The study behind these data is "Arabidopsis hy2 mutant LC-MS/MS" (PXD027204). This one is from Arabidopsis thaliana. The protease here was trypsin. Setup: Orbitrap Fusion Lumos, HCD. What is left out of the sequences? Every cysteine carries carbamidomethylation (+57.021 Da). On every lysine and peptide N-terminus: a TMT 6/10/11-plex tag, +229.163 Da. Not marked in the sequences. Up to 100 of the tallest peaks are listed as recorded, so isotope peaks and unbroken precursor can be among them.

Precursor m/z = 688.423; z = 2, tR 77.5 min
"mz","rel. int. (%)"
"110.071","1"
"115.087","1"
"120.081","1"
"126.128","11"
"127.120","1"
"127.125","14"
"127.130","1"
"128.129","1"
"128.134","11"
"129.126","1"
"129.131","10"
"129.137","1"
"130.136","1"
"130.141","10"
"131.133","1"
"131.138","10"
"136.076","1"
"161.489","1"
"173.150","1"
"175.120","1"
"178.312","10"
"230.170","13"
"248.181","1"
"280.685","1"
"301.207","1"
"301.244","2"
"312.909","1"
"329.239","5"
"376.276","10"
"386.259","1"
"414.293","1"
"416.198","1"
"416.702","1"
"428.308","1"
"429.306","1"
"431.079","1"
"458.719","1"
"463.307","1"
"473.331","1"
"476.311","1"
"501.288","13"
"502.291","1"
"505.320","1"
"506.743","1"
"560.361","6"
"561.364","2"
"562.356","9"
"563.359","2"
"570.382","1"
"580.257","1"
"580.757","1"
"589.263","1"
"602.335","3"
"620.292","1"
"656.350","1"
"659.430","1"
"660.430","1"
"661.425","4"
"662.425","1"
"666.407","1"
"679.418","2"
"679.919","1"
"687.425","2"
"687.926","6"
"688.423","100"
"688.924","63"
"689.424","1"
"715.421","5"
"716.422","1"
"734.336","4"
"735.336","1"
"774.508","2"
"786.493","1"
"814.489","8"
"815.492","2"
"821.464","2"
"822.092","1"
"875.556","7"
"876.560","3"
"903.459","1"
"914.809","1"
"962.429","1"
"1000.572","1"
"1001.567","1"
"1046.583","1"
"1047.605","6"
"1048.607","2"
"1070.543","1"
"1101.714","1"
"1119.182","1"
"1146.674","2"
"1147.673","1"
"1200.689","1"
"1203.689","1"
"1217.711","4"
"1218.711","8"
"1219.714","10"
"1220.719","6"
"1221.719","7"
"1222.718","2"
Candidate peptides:
1. VGDTLVWK (99%)
PTMs: only the fixed ones
Theoretical neutral mass: 1374.8277 Da
Matched intensity: 76%
Backbone bonds with an ion: 7 of 7
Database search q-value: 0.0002
From protein: Early nodulin-like protein 13 (ENODL13, Q8LC95)
Location: 56-63
Measured neutral mass: 1374.831 Da
What each peak is: 126.13 = reporter ion; 127.12 = reporter ion; 127.13 = reporter ion; 127.13 = reporter ion; 128.13 = reporter ion; 128.13 = reporter ion; 129.13 = reporter ion; 129.13 = reporter ion; 129.14 = reporter ion; 130.14 = reporter ion; 130.14 = reporter ion; 131.13 = reporter ion; 131.14 = reporter ion; 230.17 = intact tag; 301.24 = a1; 329.24 = b1; 376.28 = y1; 386.26 = b2; 501.29 = b3; 502.29 = b3 iso1; 562.36 = y2; 563.36 = y2 iso1; 602.34 = b4; 661.43 = y3; 662.43 = y3 iso1; 679.42 = parent-H2O++; 679.92 = parent-H2O++ iso1; 687.43 = a5; 688.42 = parent++; 688.92 = parent++ iso1; 689.42 = parent++ iso2; 715.42 = b5; 716.42 = b5 iso1; 774.51 = y4; 786.49 = a6; 814.49 = b6; 815.49 = b6 iso1; 875.56 = y5; 876.56 = y5 iso1; 1000.57 = b7; 1001.57 = b7 iso1; 1047.61 = y7; 1048.61 = y7 iso1